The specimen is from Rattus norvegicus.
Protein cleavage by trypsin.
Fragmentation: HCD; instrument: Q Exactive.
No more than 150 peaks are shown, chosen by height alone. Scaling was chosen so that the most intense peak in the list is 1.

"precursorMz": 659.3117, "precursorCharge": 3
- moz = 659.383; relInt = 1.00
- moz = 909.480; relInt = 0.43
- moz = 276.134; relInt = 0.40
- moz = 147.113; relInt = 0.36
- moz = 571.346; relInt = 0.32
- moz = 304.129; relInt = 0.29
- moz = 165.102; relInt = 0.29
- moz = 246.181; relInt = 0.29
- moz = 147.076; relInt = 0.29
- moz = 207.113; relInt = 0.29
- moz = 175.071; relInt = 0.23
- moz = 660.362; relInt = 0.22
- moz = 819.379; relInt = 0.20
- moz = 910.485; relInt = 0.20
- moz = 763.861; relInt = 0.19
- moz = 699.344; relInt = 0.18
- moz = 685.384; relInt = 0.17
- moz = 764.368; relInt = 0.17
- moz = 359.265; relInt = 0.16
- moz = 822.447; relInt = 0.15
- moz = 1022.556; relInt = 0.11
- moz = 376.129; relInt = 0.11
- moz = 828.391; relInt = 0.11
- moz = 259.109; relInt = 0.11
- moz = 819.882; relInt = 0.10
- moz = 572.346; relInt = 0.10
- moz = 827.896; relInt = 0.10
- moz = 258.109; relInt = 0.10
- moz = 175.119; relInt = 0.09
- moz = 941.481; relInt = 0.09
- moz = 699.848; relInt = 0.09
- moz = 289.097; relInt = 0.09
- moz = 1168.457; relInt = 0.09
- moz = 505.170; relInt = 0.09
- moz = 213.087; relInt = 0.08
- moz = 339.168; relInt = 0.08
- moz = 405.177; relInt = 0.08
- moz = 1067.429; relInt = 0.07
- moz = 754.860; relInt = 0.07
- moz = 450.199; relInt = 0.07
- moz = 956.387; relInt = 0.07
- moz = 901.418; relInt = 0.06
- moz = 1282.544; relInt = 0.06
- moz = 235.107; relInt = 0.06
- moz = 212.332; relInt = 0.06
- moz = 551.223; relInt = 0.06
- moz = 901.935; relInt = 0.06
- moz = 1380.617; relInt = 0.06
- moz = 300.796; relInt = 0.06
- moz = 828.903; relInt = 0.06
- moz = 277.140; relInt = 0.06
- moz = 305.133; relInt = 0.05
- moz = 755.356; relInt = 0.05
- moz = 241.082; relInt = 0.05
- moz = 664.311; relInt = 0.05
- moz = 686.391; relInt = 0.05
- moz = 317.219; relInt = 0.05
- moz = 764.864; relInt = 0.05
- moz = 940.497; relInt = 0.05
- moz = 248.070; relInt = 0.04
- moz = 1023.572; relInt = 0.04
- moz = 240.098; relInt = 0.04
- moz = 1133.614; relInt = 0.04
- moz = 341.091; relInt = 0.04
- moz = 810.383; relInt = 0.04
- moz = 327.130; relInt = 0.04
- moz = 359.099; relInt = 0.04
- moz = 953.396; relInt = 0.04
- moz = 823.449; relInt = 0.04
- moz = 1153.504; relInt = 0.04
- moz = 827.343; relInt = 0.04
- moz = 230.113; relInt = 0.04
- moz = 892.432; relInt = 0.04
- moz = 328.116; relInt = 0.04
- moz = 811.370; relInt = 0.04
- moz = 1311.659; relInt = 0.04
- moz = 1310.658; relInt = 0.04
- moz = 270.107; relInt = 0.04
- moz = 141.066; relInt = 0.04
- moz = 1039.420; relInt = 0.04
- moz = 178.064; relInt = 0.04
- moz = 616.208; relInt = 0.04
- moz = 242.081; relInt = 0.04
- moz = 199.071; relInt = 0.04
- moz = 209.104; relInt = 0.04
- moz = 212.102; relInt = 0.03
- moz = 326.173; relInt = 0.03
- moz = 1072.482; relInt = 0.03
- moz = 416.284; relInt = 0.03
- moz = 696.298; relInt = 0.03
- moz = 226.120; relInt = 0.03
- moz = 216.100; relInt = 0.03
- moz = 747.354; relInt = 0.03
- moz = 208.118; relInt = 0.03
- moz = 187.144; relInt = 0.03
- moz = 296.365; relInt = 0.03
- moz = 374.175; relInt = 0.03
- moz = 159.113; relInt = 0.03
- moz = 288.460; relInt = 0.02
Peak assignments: y1 147.113, y2 246.181, y3 359.265, y5 571.346, y6 685.384, y7 822.447, y8 909.480, y9 1022.556, y11 1310.658, y12^2+ 699.344, y13^2+ 763.861, y14^2+ 827.896, y15^2+ 901.418, b2 175.071, b4 450.199, y13-H2O^2+ 754.860, y14-NH3^2+ 819.379, y15-H2O^2+ 892.432, b3-H2O 304.129, a2 147.076, internal-SF-CO 207.113, internal-NP 212.102, internal-PD 213.087, internal-QE-CO 230.113, internal-SF 235.107, internal-QE-H2O 240.098, internal-SC[Carbamidomethyl] 248.070, internal-QE 258.109, internal-FQ 276.134, internal-C[Carbamidomethyl]Q 289.097, internal-PDI 326.173, internal-NPD 327.130, internal-SC[Carbamidomethyl]Q 376.129, internal-FQE 405.177, internal-QESC[Carbamidomethyl] 505.170, internal-SF-CO 13C 208.118, internal-FQ 13C 277.140, b3-H2O 13C 305.133, y5 13C 572.346, y6 13C 686.391, y12^2+ 13C 699.848, y13-H2O^2+ 13C 755.356, y13^2+ 13C 764.368, y13^2+ 13C2 764.864, y14-NH3^2+ 13C 819.882, y7 13C 823.449, y14^2+ 13C 828.391, y8 13C 910.485, y11 13C 1311.659
Proposed peptides:
1. SSFQESC[Carbamidomethyl]QISHNPDIVK, confident
PTMs: carbamidomethylation on C7
Formula: C83H130N24O30S
Calculated monoisotopic mass: 1974.9105 Da
Precursor error: +1.4 ppm
Matched intensity: 63%
Cleavages seen: 13 of 16
Neutral mass: 1974.913 Da
Stretches of unproven order: C7-Q8, P13-D14